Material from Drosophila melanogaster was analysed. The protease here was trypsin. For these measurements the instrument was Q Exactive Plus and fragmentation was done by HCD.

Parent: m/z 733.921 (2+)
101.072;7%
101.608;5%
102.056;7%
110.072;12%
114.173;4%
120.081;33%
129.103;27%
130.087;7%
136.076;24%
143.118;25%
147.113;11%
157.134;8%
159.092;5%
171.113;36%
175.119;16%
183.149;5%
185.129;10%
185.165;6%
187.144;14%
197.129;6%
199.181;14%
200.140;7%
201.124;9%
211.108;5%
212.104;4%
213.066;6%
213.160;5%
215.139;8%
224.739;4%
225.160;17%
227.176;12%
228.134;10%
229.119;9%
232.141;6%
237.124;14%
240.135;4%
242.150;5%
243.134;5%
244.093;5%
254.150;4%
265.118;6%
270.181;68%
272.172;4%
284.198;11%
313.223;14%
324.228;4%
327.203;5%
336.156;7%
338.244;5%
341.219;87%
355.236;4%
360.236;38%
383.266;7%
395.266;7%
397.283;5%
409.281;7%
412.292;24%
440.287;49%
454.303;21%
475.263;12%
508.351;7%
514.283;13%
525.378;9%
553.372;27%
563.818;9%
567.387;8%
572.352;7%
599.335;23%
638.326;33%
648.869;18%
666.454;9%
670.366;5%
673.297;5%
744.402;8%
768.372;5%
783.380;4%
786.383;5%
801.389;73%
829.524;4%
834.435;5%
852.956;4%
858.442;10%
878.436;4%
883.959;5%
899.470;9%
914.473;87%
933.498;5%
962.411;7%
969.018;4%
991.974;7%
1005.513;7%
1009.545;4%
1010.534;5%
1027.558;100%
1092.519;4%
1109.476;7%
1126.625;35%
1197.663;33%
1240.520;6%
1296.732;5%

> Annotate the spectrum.
147.113 [y(1) +K], 360.236 [y(3) +GR], 475.263 [y(4) +D], 638.326 [y(5) +Y], 801.389 [y(6) +Y], 914.473 [y(7) +L], 1027.558 [y(8) +L], 514.283 [y(8)^2+], 1126.625 [y(9) +V], 563.818 [y(9)^2+], 1197.663 [y(10) +A], 599.335 [y(10)^2+], 1296.732 [y(11) +V], 648.869 [y(11)^2+], 171.113 [b(2) +GL], 270.181 [b(3) +V], 341.219 [b(4) +A], 440.287 [b(5) +V], 553.372 [b(6) +L], 666.454 [b(7) +L], 829.524 [b(8) +Y], 129.103 [y(1)-H2O], 130.087 [y(1)-NH3], 783.380 [y(6)-H2O], 1009.545 [y(8)-H2O], 1010.534 [y(8)-NH3], 143.118 [a(2)], 313.223 [a(4)], 412.292 [a(5)], 525.378 [a(6)], 185.165 [LV-CO internal], 199.181 [LL-CO internal], 213.160 [LV internal], 227.176 [LL internal], 284.198 [LVA internal], 383.266 [LVAV internal], 397.283 [AVLL internal], 136.076 [imm Y]

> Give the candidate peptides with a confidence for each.
GLVAVLLYYDGRK
Posterior probability: 99%

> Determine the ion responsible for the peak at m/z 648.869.
The peak at m/z 648.869 is assigned to y(11)^2+, which represents the last 11 residues (VAVLLYYDGRK), charge 2+.

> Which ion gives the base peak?
m/z 1027.558 is y(8): the last 8 residues (LLYYDGRK), charge 1+.

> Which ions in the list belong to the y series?
y1, y3, y4, y5, y6, y7, y8, y9, y10 and y11.

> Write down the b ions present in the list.
b2, b3, b4, b5, b6, b7 and b8.